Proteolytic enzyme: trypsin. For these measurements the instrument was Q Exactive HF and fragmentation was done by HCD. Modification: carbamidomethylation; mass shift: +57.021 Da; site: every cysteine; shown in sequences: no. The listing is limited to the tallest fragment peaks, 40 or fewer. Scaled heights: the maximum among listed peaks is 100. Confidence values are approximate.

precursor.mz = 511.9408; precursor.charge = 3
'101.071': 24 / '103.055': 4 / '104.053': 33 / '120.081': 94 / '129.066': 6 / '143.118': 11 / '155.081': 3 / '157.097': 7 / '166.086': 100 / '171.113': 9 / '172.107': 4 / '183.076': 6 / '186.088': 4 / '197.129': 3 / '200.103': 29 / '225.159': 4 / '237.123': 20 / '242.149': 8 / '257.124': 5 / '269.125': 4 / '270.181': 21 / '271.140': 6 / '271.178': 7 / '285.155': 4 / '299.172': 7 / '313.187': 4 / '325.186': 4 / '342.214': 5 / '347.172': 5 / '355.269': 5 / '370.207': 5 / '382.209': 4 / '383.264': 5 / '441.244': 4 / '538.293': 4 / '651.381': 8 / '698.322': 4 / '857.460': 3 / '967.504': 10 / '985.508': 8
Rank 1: VGIIGAGTMGAGIAQAF (prob. 90%)
Mods: none
Formula: C68H112N18O20S
Calculated mass: 1532.8021 Da
Error: -1.0 ppm
Cleavages seen: 7 of 16
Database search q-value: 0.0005
Observed mass: 1532.801 Da
Specificity: one end was not made by the enzyme
Fragment ions:
mz,ion
166.086,y1
237.123,y2
157.097,b2
270.181,b3
383.264,b4
857.460,b10
985.508,b12
347.172,y3-18
651.381,b8-18
967.504,b12-18
355.269,a4
129.066,int. GA
143.118,int. GI-28
171.113,int. GI
172.107,int. AQ-28
186.088,int. GAG
200.103,int. AQ
242.149,int. IGA
271.140,int. AQA
299.172,int. IGAG
313.187,int. IAQ
370.207,int. GIAQ
101.071,imm. Q
104.053,imm. M
120.081,imm. F